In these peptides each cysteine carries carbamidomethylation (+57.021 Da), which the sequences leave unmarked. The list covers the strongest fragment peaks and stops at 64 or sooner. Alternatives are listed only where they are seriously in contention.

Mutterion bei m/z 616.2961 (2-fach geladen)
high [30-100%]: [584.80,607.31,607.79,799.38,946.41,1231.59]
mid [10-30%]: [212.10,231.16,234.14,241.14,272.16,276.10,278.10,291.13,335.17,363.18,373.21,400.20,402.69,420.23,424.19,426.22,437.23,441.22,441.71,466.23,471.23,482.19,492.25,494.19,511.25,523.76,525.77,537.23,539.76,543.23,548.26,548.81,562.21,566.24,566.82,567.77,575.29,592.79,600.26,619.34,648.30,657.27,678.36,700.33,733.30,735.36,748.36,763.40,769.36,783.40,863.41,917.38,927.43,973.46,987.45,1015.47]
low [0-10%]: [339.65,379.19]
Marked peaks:
335.17,y3+ +MGK
799.38,y9+
400.20,y9++
946.41,y10+ +M(ox)
769.36,b8+
1231.59,p+
276.10,internal M(ox)GA
Call: VSVM(ox)GAHAGAMGK
P(correct): 0.90
Modified residues: oxidation on M4
Molecular formula: C50H86N16O16S2
Precursor error: -5.9 ppm
Explained intensity: 28%
Cleavages seen: 4 of 12
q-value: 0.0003
From protein: DNA recombination protein RmuC homolog (CCNA_00272, A0A0H3C465)
Protein's organism: Caulobacter vibrioides
Order taken from the database: V1-V3, G5-A8, G9-A10, M11-K13

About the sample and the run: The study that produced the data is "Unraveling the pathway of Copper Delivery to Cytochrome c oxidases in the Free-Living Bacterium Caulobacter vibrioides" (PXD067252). Taxonomy: Caulobacter vibrioides NA1000. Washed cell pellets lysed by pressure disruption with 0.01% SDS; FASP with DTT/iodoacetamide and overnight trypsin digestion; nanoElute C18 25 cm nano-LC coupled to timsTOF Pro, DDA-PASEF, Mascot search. The digesting enzyme was trypsin. Data acquired on timsTOF Pro.